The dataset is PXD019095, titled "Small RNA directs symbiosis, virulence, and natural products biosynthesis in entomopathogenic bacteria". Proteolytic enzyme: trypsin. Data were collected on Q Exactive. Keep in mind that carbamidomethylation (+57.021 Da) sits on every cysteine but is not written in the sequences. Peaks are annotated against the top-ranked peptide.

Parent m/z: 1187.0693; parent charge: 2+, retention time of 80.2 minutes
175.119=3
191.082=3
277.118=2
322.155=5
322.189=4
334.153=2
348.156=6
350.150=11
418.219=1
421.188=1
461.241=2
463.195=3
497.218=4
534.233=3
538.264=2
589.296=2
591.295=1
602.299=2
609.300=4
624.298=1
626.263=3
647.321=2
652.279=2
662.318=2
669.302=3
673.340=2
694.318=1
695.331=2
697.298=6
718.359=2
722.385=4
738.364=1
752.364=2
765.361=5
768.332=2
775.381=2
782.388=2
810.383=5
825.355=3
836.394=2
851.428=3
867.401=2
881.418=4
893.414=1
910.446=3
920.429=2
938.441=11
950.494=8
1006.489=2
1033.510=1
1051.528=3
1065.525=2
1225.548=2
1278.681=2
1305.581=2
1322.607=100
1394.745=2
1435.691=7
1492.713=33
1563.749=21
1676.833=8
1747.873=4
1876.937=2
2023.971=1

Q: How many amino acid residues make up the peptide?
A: Peptide length = 20 residues.

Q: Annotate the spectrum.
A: [(175.119, "y1+"), (322.189, "y2+"), (538.264, "y4+"), (609.300, "y5+"), (722.385, "y6+"), (851.428, "y7+"), (950.494, "y8+"), (1065.525, "y9+"), (1225.548, "y10+"), (1322.607, "y11+"), (1435.691, "y12+"), (1492.713, "y13+"), (1563.749, "y14+"), (1676.833, "y15+"), (1747.873, "y16+"), (2023.971, "y18+"), (350.150, "b2+"), (497.218, "b3+"), (626.263, "b4+"), (697.298, "b5+"), (810.383, "b6+"), (881.418, "b7+"), (938.441, "b8+"), (1051.528, "b9+"), (591.295, "y5-H2O+"), (1305.581, "y11-NH3+"), (920.429, "b8-H2O+"), (1033.510, "b9-H2O+"), (322.155, "a2+"), (669.302, "a5+"), (782.388, "a6+"), (910.446, "a8+"), (277.118, "FE internal"), (334.153, "WF internal"), (348.156, "FEA internal"), (461.241, "FEAL internal"), (463.195, "WFE internal"), (534.233, "WFEA internal")]

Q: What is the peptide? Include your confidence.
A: YWFEALAGIPCDVEIASEFR
Posterior probability: 99%

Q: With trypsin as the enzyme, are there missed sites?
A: No missed cleavages.

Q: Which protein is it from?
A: Glutamine--fructose-6-phosphate aminotransferase [isomerizing] (glmS, Q7NA97), residues 313 to 332.

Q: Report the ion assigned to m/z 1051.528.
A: m/z 1051.528 is labelled b9+, which refers to the first 9 residues (YWFEALAGI), charge 1+.